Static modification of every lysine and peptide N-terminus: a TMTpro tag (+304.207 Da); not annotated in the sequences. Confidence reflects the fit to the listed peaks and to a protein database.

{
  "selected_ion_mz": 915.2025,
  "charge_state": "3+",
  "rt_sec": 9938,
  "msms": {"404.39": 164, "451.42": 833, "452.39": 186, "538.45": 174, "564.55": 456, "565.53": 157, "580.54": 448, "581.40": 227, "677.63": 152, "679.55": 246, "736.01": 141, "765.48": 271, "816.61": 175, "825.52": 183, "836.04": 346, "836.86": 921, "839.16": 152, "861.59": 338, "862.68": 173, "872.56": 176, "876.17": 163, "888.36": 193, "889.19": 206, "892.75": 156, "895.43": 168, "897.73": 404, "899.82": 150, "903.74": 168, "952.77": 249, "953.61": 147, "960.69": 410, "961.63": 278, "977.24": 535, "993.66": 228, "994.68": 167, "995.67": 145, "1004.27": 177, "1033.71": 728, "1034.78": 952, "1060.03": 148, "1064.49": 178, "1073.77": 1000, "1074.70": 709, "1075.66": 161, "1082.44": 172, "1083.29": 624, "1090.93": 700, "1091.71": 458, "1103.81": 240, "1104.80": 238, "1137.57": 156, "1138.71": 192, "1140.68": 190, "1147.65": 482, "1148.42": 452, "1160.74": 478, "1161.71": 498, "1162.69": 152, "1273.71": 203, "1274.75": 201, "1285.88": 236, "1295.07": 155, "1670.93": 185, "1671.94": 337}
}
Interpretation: QVSLEVIPNWLGPLQNLLHIR, probability 0.90
Mods: only the fixed ones
Formula: C121[13C]7H208N32[15N]2O32
Theoretical neutral mass: 2742.5869 Da
Precursor error: -0.5 ppm
Matched intensity: 26%
Backbone bonds with an ion: 7 of 20
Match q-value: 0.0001
From protein: Glycosylated lysosomal membrane protein (GLMP, Q8WWB7)
Annotation: 538.45: y4 | 736.01: b10^2 | 765.48: y6 | 836.04: y14^2 | 861.59: b5 | 862.68: b5 iso1 | 892.75: y15^2 | 960.69: b6 | 961.63: b6 iso1 | 1073.77: b7 | 1074.70: b7 iso1 | 1103.81: y9 or b17^2 | 1160.74: y10 | 1273.71: y11 | 1274.75: y11 iso1 | 1670.93: y14

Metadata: Sample source (organism): Homo sapiens. Recorded for this sample: strain: HEK293T; material: cultured cells; extract: AHA-labelled newly synthesized proteins, streptavidin enrichment. The peptides result from digestion with trypsin. Fragmentation: CID; instrument: Orbitrap Fusion Lumos. Fragments were measured at unit resolution, so match them within 0.5 m/z.